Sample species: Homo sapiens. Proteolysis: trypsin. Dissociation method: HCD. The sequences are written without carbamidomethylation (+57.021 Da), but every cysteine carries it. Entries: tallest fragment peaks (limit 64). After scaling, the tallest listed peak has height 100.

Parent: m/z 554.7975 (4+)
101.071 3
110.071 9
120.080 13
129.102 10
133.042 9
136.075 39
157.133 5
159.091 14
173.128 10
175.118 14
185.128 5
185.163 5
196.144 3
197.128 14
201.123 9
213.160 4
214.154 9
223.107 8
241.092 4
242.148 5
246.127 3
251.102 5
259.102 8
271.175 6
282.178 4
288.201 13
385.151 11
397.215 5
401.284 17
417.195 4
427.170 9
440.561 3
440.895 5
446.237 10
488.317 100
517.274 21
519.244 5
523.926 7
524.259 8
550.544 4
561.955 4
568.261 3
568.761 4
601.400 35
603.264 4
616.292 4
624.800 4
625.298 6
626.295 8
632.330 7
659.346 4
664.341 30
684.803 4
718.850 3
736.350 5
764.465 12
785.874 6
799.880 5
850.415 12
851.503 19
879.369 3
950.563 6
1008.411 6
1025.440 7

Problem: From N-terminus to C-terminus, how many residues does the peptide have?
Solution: 18 residues in total.

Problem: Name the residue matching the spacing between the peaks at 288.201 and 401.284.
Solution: The observed gap, 113.083, agrees with the residue mass of leucine or isoleucine (L/I), 113.084.

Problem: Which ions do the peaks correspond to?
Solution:
488.317 y4
136.075 imm. Y
601.400 y5
851.503 y7
401.284 y3
175.118 y1
288.201 y2
764.465 y6
385.151 b3-NH3
173.128 int. LS-CO
133.042 imm. C(cam)
110.071 imm. H
214.154 a2
201.123 int. LS
223.107 int. SY-CO
626.295 b5-H2O
1025.440 b8
950.563 y8
1008.411 b8-NH3
625.298 b10-NH3(2+)
271.175 y2-NH3
799.880 b13-NH3(2+)
242.148 b2
185.163 int. LV-CO
251.102 int. SY
550.544 parent-NH3(4+)
568.761 b9-H2O(2+)+i
213.160 int. LV
624.800 b10-H2O(2+)
568.261 b9-H2O(2+)
101.071 a1
879.369 b7-NH3

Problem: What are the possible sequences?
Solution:
* QLCLEHDEKLVSYLSLLR 99%

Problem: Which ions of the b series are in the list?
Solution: b2 and b8.

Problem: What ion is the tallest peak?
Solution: m/z 488.317, ion y4, the last 4 residues (SLLR), charge 1+.

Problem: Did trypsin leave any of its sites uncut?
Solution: 1: after K9.

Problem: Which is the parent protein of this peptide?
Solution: Microtubule-actin cross-linking factor 1, isoforms 1/2/3/4/5 (MACF1, Q9UPN3), residues 3366 to 3383.